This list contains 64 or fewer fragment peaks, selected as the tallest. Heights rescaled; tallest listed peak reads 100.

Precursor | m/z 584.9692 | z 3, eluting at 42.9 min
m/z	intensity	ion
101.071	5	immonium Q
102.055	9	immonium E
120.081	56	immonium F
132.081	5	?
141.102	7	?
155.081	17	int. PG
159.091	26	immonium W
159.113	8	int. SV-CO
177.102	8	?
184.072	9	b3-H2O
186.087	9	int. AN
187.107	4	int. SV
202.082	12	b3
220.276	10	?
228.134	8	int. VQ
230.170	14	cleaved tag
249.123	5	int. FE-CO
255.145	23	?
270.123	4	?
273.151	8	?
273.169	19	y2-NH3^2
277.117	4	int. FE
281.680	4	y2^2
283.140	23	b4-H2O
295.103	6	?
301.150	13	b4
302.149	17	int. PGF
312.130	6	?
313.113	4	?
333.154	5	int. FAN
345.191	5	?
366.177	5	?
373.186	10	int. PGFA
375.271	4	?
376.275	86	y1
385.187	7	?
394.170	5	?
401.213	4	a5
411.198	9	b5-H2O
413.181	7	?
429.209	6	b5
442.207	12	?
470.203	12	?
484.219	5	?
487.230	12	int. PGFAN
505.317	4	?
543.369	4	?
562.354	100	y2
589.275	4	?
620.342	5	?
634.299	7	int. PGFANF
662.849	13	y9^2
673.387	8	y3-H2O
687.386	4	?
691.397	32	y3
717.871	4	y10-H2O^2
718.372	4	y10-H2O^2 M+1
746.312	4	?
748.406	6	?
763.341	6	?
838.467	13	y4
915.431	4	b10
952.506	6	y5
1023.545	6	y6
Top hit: GGSVQPGFANFEWK(+229.16), firm
Calculated monoisotopic mass: 1751.8834 Da
Share of listed intensity explained: 77%
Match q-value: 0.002
Observed mass: 1751.886 Da
Order taken from the database: G1-S3, P6-F8

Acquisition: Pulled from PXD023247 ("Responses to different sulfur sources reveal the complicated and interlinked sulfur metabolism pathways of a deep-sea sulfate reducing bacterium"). Sample species: Oceanidesulfovibrio marinus. The sample was digested using trypsin. For these measurements the instrument was Q Exactive Plus and fragmentation was done by HCD.